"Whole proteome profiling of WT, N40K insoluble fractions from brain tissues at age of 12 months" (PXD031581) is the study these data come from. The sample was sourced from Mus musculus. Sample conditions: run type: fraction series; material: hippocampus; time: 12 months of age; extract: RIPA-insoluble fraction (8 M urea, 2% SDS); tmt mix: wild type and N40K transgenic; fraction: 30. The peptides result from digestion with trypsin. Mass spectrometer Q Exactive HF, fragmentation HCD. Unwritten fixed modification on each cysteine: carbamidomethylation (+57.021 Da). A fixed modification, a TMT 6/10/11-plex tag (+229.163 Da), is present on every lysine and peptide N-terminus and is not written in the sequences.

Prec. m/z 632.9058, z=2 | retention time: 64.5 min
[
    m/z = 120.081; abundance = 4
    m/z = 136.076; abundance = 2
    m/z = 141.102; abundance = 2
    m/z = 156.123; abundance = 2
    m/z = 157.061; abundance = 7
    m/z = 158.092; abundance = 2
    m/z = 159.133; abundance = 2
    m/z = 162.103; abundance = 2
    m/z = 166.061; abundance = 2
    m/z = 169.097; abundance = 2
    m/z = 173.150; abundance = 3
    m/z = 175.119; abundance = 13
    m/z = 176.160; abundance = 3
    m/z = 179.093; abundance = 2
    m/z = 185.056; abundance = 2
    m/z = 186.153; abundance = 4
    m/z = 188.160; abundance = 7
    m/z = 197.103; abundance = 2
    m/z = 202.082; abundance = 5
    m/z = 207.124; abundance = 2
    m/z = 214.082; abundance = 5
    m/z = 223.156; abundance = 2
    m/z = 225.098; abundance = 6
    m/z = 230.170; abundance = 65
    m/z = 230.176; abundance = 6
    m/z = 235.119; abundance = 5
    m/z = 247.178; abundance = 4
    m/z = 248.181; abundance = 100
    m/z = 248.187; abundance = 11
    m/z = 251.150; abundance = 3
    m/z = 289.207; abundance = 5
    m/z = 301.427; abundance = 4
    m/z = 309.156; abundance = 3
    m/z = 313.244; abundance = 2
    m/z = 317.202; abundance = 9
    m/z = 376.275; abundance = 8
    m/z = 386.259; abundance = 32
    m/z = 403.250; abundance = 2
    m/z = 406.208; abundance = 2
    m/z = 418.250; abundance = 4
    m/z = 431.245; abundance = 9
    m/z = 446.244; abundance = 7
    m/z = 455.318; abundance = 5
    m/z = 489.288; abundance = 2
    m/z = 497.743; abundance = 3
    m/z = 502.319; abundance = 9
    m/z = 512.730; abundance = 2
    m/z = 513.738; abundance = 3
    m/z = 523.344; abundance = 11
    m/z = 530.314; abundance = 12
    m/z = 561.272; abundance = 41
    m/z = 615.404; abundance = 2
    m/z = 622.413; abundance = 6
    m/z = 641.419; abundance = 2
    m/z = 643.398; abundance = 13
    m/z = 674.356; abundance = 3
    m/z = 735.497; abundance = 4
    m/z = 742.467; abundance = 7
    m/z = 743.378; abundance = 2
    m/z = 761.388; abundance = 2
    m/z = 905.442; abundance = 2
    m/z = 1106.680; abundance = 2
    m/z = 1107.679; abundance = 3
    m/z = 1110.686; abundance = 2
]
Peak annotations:
* 376.275 = y1 +K
* 523.344 = y2 +F
* 622.413 = y3 +V
* 735.497 = y4 +L
* 317.202 = b1 +S
* 431.245 = b2 +N
* 530.314 = b3 +V
* 643.398 = b4 +L
* 742.467 = b5 +V
* 289.207 = a1
* 403.250 = a2
* 502.319 = a3
* 615.404 = a4
* 120.081 = immonium F
* 230.170 = intact tag
Putative IDs:
* SNVLVFK | 99%
Modified residues: only the fixed ones; Monoisotopic mass: 1263.7957 Da; Error: +1.1 ppm; Matched intensity: 33%; Bonds covered: 6 of 6; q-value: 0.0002; Source protein: Heat shock 70 kDa protein 14 (Hspa14, Q99M31); Protein positions: 191-197; Taxon: Mus musculus; Precursor neutral mass: 1263.797 Da; Order taken from the database: none